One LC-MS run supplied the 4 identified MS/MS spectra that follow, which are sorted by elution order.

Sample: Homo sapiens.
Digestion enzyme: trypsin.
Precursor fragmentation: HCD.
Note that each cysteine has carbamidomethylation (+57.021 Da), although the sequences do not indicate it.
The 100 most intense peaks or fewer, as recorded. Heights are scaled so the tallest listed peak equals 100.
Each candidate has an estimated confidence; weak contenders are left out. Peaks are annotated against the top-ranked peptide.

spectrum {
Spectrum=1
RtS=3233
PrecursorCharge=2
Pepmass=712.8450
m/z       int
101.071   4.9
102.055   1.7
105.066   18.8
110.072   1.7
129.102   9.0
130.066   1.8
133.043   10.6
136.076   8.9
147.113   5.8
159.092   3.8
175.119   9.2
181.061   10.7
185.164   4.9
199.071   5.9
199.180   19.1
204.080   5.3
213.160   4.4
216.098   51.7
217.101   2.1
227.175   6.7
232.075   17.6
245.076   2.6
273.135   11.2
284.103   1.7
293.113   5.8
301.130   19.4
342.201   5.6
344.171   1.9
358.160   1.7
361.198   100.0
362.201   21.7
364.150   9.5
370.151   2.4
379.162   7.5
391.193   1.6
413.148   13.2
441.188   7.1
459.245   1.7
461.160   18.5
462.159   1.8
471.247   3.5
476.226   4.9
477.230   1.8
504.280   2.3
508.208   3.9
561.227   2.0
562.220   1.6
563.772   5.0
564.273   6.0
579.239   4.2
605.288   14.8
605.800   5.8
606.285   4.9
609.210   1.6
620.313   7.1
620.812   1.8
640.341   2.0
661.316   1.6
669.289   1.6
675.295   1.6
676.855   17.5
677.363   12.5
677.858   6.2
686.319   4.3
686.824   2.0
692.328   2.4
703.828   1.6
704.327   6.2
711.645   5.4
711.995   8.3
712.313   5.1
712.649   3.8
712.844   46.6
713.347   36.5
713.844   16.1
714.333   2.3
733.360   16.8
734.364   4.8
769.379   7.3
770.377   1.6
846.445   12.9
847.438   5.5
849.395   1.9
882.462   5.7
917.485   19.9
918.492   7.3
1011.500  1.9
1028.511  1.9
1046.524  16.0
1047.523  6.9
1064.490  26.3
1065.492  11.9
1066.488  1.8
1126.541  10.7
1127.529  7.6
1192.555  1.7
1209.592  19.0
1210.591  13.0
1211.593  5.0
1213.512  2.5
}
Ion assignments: 101.071 imm Q, 102.055 imm E, 136.076 imm Y, 159.092 imm W, 175.119 y1+, 199.071 b2-NH3+, 216.098 b2+, 217.101 b2+ isotope, 245.076 int. ED, 293.113 int. YE, 344.171 y2-NH3+, 361.198 y2+, 362.201 y2+ isotope, 364.150 int. YEA, 379.162 b3+, 459.245 y7++, 476.226 y3+, 477.230 y3+ isotope, 508.208 b4+, 561.227 b5-H2O+, 562.220 b5-NH3+, 579.239 b5+, 675.295 b6-NH3+, 692.328 b6+, 704.327 precursor-NH3++, 712.844 precursor++, 713.347 precursor++ isotope, 713.844 precursor++ 2nd isotope, 733.360 y5+, 734.364 y5+ isotope, 846.445 y6+, 917.485 y7+, 918.492 y7+ isotope, 1028.511 y8-H2O+, 1046.524 y8+, 1047.523 y8+ isotope, 1064.490 b9+, 1065.492 b9+ isotope, 1066.488 b9+ 2nd isotope, 1192.555 y9-NH3+, 1209.592 y9+, 1210.591 y9+ isotope, 1211.593 y9+ 2nd isotope
Top hit: SQYEALKEDWR, 0.99

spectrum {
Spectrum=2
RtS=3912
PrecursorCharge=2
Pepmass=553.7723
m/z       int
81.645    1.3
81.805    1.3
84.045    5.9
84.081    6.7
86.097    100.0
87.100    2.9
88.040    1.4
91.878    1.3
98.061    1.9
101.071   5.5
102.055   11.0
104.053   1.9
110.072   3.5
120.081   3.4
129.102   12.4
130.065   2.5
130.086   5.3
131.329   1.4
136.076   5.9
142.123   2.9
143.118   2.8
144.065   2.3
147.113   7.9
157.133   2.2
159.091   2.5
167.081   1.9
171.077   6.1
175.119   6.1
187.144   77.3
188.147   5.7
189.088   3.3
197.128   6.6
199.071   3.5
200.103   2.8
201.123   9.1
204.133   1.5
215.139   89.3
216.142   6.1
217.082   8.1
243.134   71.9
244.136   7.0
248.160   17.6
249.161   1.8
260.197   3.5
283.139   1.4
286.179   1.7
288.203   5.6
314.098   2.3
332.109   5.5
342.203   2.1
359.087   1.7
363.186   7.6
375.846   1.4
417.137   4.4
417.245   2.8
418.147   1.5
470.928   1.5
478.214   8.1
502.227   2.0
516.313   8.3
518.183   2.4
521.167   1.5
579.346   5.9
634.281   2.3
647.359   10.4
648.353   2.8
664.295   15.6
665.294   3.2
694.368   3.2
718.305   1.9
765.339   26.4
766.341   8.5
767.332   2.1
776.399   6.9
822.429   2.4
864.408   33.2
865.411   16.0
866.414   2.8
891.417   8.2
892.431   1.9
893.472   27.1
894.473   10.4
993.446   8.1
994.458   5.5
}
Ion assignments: 84.045 imm E-H2O, 84.081 imm K-NH3, 86.097 imm L/I, 87.100 imm L/I isotope, 88.040 imm D, 102.055 imm E, 129.102 y1-H2O+, 130.086 y1-NH3+, 147.113 y1+, 159.091 imm W, 189.088 int. DT-CO, 199.071 int. DT-H2O, 201.123 int. VT, 215.139 a2+, 216.142 a2+ isotope, 217.082 int. DT, 243.134 b2+, 244.136 b2+ isotope, 248.160 y2+, 249.161 y2+ isotope, 314.098 int. DDT-H2O, 332.109 int. DDT, 342.203 b3+, 363.186 y3+, 417.137 int. WDD, 478.214 y4+, 502.227 int. VTWD, 518.183 int. TWDD, 664.295 y5+, 665.294 y5+ isotope, 765.339 y6+, 766.341 y6+ isotope, 864.408 y7+, 865.411 y7+ isotope, 866.414 y7+ 2nd isotope, 993.446 y8+, 994.458 y8+ isotope
Top hit: LEVTWDDTK, 0.99

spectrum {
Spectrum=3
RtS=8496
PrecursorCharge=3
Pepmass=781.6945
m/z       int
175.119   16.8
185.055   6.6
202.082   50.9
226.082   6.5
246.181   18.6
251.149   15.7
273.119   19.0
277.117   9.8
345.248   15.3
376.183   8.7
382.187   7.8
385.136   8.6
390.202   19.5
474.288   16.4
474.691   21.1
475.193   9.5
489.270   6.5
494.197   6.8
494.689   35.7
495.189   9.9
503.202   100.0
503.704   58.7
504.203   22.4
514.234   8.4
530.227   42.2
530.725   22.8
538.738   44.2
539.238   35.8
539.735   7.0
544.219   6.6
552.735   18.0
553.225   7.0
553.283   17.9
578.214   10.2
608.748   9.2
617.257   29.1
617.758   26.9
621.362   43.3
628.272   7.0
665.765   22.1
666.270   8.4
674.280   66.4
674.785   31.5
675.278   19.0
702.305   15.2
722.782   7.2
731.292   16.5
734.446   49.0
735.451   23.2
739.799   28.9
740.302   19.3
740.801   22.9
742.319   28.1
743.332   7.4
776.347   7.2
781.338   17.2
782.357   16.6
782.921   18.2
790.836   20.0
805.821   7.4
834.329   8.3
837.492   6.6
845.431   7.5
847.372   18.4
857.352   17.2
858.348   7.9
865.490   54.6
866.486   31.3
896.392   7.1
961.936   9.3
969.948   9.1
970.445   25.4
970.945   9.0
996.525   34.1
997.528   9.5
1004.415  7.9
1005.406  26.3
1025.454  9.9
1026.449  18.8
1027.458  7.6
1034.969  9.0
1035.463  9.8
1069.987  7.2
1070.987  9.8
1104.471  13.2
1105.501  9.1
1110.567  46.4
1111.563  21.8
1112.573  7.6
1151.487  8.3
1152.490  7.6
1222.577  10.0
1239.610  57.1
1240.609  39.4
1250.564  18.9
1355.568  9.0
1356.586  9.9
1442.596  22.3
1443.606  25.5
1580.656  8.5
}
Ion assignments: 246.181 y2+, 277.117 int. FE, 345.248 y3+, 390.202 int. LFE, 474.288 y4+, 474.691 b8++, 475.193 b8++ isotope, 489.270 int. LFEV, 494.197 b9-H2O++, 494.689 b9-NH3++, 495.189 b9-NH3++ isotope, 503.202 b9++, 503.704 b9++ isotope, 504.203 b9++ 2nd isotope, 544.219 b10-NH3++, 552.735 b10++, 578.214 b5+, 608.748 b11-NH3++, 617.257 b11++, 617.758 b11++ isotope, 621.362 y5+, 665.765 b12-NH3++, 666.270 b12-NH3++ isotope, 674.280 b12++, 674.785 b12++ isotope, 731.292 b13-NH3++, 734.446 y6+, 735.451 y6+ isotope, 739.799 b13++, 740.302 b13++ isotope, 740.801 b13++ 2nd isotope, 834.329 b7+, 865.490 y7+, 866.486 y7+ isotope, 996.525 y8+, 997.528 y8+ isotope, 1005.406 b9+, 1104.471 b10+, 1110.567 y9+, 1111.563 y9+ isotope, 1112.573 y9+ 2nd isotope, 1222.577 y10-NH3+, 1239.610 y10+, 1240.609 y10+ isotope
Top hit: MN(+0.98)GHHQQNGVENMMLFEVVK, 0.98

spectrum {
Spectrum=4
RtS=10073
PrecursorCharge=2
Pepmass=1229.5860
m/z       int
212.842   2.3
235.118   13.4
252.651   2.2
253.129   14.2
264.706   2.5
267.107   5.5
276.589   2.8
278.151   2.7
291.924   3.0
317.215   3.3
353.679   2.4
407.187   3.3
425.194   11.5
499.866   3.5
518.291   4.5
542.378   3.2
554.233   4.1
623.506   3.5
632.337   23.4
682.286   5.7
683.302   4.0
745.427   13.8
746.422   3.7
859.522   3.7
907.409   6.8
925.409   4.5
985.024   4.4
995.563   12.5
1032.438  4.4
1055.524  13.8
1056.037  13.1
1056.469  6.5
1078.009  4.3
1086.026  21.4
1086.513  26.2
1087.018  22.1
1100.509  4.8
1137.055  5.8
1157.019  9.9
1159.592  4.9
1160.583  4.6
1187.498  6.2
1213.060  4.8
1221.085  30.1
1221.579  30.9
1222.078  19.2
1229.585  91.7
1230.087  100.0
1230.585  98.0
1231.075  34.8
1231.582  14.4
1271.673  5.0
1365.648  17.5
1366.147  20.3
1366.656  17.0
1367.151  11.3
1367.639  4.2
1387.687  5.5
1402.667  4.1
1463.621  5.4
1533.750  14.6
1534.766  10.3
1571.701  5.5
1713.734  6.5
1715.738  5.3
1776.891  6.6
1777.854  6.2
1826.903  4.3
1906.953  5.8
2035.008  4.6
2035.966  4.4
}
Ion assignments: 267.107 int. HE, 317.215 y3+, 407.187 b3-H2O+, 425.194 b3+, 518.291 y5+, 554.233 b4+, 632.337 y6+, 682.286 b5+, 745.427 y7+, 907.409 b8-H2O+, 925.409 b8+, 995.563 y9+, 1056.469 b9+, 1086.026 y19++, 1187.498 b10+, 1221.085 precursor-NH3++, 1221.579 precursor-NH3++ isotope, 1222.078 precursor-NH3++ 2nd isotope, 1229.585 precursor++, 1230.087 precursor++ isotope, 1230.585 precursor++ 2nd isotope, 1271.673 y11+, 1463.621 b12+, 1533.750 y13+, 1534.766 y13+ isotope, 1713.734 b14+, 1776.891 y16+
Top hit: WTHEQGSVMMFEHLINSNGIK, 0.99